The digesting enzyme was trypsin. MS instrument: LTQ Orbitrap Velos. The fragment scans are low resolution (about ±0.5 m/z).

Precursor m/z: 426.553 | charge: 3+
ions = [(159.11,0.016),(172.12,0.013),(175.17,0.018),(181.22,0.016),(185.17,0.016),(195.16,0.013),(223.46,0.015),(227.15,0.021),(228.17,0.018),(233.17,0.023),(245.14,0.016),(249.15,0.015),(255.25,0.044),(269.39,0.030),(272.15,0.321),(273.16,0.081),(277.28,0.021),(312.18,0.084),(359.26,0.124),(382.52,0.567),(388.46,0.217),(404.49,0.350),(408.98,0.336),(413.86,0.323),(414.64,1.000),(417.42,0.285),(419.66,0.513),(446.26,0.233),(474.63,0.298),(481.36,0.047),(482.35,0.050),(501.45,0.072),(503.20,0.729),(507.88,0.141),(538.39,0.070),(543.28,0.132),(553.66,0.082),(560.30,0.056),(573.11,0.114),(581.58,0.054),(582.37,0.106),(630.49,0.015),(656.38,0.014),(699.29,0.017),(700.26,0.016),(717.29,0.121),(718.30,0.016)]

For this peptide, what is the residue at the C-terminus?
Arginine [R].

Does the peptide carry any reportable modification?
Yes, a heavy SILAC label on R14.

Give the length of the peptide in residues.
The peptide is 14 residues long.

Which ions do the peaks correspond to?
543.28  y5
272.15  y5^2+
474.63  y9^2+
503.20  y10^2+
553.66  y11^2+
582.37  y12^2+
312.18  b5-18
717.29  b9-18
359.26  b9-18^2+ or a6
446.26  y4 or y8^2+
718.30  b9-18 13C

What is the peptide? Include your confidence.
GGGTGGPNHPPAPR[Label:13C(6)], probability 99%

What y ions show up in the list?
y5, y9, y10, y11 and y12.

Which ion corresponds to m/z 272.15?
m/z 272.15 corresponds to y5^2+, i.e. the last 5 residues (PPAPR), charge 2+.

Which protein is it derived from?
Protein PRRC2A (PRRC2A, P48634), residues 1067 to 1080.